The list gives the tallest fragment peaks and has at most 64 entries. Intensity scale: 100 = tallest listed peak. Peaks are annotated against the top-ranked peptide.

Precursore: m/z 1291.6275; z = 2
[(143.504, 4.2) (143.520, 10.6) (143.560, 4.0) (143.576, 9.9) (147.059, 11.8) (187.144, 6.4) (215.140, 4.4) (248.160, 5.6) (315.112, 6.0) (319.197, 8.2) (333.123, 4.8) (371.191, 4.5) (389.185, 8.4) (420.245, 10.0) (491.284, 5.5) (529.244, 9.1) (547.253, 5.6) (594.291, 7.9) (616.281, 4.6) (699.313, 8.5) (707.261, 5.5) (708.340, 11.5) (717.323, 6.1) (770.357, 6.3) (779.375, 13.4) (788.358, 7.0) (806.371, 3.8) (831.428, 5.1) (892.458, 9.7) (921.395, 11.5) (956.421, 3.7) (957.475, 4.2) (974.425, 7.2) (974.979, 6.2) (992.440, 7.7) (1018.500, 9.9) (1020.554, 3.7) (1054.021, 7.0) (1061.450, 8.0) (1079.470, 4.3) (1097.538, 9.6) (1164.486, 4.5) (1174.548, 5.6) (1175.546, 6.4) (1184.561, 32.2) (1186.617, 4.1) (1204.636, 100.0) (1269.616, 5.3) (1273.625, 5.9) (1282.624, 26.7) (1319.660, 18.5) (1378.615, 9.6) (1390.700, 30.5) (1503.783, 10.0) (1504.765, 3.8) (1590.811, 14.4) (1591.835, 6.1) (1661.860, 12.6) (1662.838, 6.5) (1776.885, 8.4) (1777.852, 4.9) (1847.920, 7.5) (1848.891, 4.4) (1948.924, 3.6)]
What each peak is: {"248.160": "y2", "319.197": "y3", "420.245": "y4", "491.284": "y5", "594.291": "y6", "708.340": "y7", "779.375": "y8", "892.458": "y9", "1020.554": "y10", "1204.636": "y12", "1319.660": "y13", "1390.700": "y14", "1503.783": "y15", "1590.811": "y16", "1661.860": "y17", "831.428": "y17++", "1776.885": "y18", "1847.920": "y19", "974.979": "y20++", "1018.500": "y21++", "1054.021": "y22++", "1097.538": "y23++", "1184.561": "y24++", "215.140": "b2", "389.185": "b3", "547.253": "b5", "806.371": "b8", "921.395": "b9", "992.440": "b10", "1079.470": "b11", "1378.615": "b14", "1186.617": "y12-H2O", "1175.546": "y24-H2O++", "529.244": "b5-H2O", "616.281": "b6-H2O", "717.323": "b7-H2O", "788.358": "b8-H2O", "974.425": "b10-H2O", "1061.450": "b11-H2O", "1174.548": "b12-H2O", "187.144": "a2", "1282.624": "parent-H2O++", "315.112": "C(+71.04)SA-H2O internal", "333.123": "C(+71.04)SA internal"}
Leading candidate: TIC(+71.04)SASTADASIADPSKLANCATATK - probable
Mods: propionamide on C3
Molecular formula: C105H180N30O41S2
Theoretical neutral mass: 2581.2364 Da
Error: +1.6 ppm
Intensity explained: 81%
Cleavages seen: 22 of 25
Protein match: Large ribosomal subunit protein uL18 (rplR, B2UQM6)
Measured neutral mass: 2581.240 Da

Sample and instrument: organism=Akkermansia muciniphila ATCC BAA-835. Proteolysis was carried out with trypsin. Peptides were fragmented with HCD and the spectra were recorded on Orbitrap Exploris 480.